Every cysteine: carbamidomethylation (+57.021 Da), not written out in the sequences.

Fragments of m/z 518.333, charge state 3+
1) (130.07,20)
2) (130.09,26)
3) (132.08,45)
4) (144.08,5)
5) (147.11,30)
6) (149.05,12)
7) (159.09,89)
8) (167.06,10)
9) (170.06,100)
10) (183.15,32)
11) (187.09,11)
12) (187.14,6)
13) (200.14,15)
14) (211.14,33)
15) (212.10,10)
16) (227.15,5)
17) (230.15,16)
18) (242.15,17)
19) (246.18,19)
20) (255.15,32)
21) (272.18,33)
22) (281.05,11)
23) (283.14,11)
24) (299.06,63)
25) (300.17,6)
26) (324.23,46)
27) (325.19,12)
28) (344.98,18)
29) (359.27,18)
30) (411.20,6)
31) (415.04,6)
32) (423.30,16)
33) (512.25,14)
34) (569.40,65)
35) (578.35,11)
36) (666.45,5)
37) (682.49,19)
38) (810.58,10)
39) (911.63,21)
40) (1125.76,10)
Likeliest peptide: WLQTITKLPILVK
How sure: very high
Intensity explained: 46%; Species: Cajanus cajan
Peak identities:
y1 147.11
y2 246.18
y3 359.27
y5 569.40
y6 682.49
y7 810.58
y8 911.63
y10 1125.76
b2 300.17
y1-NH3 130.09
b3-NH3 411.20
b4-NH3 512.25
a2 272.18
LPI internal 324.23
PILV internal 423.30
immonium W 159.09

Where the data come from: Source organism: Cajanus cajan. Leaf protein extraction, FASP digestion with trypsin, C18 stage-tip cleanup, LC-MS/MS on Q Exactive HF. Experimental condition: material: leaf. The sample was digested using trypsin. The instrument was Q Exactive HF.